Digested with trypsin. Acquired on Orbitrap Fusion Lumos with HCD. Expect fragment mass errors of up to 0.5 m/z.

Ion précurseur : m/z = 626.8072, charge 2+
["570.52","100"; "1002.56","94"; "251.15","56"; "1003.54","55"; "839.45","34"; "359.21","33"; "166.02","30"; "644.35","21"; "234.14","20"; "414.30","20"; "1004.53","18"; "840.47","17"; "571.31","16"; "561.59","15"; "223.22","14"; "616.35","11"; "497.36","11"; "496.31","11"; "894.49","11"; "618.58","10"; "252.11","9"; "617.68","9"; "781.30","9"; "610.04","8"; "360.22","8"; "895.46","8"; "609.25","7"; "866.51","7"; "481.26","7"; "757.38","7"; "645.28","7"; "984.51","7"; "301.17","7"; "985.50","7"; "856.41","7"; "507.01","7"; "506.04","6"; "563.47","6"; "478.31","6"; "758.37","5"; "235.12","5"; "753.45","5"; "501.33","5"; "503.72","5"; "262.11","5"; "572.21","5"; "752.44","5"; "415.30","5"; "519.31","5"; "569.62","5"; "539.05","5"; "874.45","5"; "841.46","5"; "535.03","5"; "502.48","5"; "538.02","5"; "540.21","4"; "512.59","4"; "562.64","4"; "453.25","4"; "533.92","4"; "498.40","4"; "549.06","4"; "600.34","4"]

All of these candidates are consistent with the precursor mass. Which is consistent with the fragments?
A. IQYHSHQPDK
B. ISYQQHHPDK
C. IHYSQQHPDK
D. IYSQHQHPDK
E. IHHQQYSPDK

C, sequence IHYSQQHPDK.

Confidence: 0.99
Interpreted peaks: 570.52 is y(9) 2+, 1002.56 is y(8), 251.15 is b(2), 1003.54 is y(8) 13C, 839.45 is y(7), 359.21 is y(3), 234.14 is b(2)-NH3, 414.30 is b(3), 840.47 is y(7) 13C, 223.22 is a(2), 496.31 is y(4), 894.49 is b(7), 617.68 is prec-H2O 2+, 360.22 is y(3) 13C, 895.46 is b(7) 13C, 866.51 is a(7), 757.38 is b(6), 984.51 is y(8)-H2O, 478.31 is y(4)-H2O, 501.33 is b(4), 262.11 is y(2), 752.44 is y(6), 415.30 is b(3) 13C